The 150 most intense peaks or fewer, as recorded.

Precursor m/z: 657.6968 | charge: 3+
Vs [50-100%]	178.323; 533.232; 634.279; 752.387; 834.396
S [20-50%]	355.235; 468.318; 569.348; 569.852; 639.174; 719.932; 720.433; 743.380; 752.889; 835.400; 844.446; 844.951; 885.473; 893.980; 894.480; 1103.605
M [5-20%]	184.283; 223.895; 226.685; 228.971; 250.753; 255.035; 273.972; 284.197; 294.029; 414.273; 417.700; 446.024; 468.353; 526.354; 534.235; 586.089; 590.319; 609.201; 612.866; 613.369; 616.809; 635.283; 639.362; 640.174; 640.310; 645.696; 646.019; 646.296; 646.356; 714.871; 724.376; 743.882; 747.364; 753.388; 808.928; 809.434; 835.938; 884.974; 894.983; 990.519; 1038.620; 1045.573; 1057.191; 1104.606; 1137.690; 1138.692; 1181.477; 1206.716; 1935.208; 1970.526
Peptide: AIVAIGTIADLVSLTDENR - uncertain, 50%; alternatively ALVAIGTIADLVSLTDENR - uncertain, 50%
These differ only by I and L, which have the same mass.
Observed mass: 1970.069 Da
Identified fragments under the best match:
| m/z | ion |
|---|---|
| 533.232 | y4 |
| 634.279 | y5 |
| 747.364 | y6 |
| 834.396 | y7 |
| 417.700 | y7^2+ |
| 616.809 | y11^2+ |
| 752.387 | y14^2+ |
| 808.928 | y15^2+ |
| 844.446 | y16^2+ |
| 893.980 | y17^2+ |
| 284.197 | b3 |
| 355.235 | b4 |
| 468.318 | b5 |
| 1038.620 | b11 |
| 1137.690 | b12 |
| 714.871 | y13-H2O^2+ |
| 743.380 | y14-H2O^2+ |
| 835.938 | y16-NH3^2+ |
| 884.974 | y17-H2O^2+ |
| 885.473 | y17-NH3^2+ |
| 1206.716 | b13-H2O |
| 534.235 | y4 isotope |
| 635.283 | y5 isotope |
| 743.882 | y14-H2O^2+ isotope |
| 752.889 | y14^2+ isotope |
| 753.388 | y14^2+ 2nd isotope |
| 809.434 | y15^2+ isotope |
| 835.400 | y7 isotope |
| 844.951 | y16^2+ isotope |
| 894.480 | y17^2+ isotope |
| 894.983 | y17^2+ 2nd isotope |
| 1138.692 | b12 isotope |

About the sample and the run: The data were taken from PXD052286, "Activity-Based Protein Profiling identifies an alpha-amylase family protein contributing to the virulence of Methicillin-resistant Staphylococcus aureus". Source species: Staphylococcus aureus. Conditions of this sample: strain: USA300 JE2; material: cells; medium: tryptic soy agar with 100 mM MgCl2; time: 24 h growth; extract: streptavidin enrichment of probe-labelled proteins. Digest: trypsin. MS instrument: LTQ Orbitrap | fragmentation: CID.